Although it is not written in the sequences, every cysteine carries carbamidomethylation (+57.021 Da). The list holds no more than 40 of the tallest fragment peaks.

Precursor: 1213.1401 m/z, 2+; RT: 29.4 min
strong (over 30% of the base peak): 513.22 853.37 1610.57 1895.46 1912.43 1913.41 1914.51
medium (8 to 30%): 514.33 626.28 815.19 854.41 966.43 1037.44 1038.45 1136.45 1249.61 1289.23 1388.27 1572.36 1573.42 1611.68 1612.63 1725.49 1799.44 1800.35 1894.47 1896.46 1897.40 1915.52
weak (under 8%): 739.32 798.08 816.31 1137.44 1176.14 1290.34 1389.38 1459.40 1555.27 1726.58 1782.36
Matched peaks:
y5: 513.22
y6 +L: 626.28
y7 +L: 739.32
y8 +N: 853.37
y9 +L: 966.43
y10 +A: 1037.44
y11 +V: 1136.45
y12 +I: 1249.61
y15 +PTY: 1610.57
b8: 815.19
b12: 1289.23
b13 +V: 1388.27
b14 +A: 1459.40
b8-NH3: 798.08
y5 isotope: 514.33
b8 isotope: 816.31
y8 isotope: 854.41
y10 isotope: 1038.45
y11 isotope: 1137.44
b12 isotope: 1290.34
b13 isotope: 1389.38
y15 isotope: 1611.68
ID: GLNTDQADPTYIVALNLLPGSPR (fairly high, 90%)
Modifications: none
Elemental formula: C107H173N29O35
Mass error: +0.3 ppm
Bond coverage: 9 of 22
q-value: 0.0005
Residues the ladder does not order: G1-D8, P9-Y11, P19-R23

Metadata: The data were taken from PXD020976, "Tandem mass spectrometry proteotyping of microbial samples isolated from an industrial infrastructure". Digest: trypsin. The data come from LTQ Orbitrap. Fragment masses are of low resolution, good to about 0.5 m/z.